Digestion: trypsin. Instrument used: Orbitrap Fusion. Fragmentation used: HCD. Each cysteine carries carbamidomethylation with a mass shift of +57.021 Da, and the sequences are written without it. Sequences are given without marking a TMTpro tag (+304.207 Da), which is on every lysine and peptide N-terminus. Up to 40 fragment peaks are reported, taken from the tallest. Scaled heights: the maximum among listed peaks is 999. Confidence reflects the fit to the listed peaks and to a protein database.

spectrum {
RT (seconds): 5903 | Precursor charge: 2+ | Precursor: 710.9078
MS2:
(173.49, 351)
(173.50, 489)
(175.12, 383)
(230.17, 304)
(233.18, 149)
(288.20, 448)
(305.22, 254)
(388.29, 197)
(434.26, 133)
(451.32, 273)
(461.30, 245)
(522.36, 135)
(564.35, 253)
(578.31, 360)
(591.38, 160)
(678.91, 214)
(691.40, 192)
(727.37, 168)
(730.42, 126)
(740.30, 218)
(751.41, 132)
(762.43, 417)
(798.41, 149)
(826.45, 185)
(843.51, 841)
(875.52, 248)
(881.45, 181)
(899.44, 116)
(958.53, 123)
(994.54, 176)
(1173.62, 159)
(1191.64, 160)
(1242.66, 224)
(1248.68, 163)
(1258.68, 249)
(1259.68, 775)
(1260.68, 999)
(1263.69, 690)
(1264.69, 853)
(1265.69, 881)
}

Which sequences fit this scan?
1. SADIALVAGGSR, 0.99

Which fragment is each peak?
y1 = 175.12, y8 = 730.42, y9 = 843.51, y10 = 958.53, b3 = 578.31, b4 = 691.40, b5 = 762.43, b6 = 875.52, tag ion = 305.22

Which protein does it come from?
Large ribosomal subunit protein uL2m (Mrpl2, Q9D773), residues 137 to 148.

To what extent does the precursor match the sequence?
Since the calculated m/z is 710.9076, the error works out to +0.3 ppm.

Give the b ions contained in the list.
b3, b4, b5 and b6.

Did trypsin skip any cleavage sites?
No missed cleavages.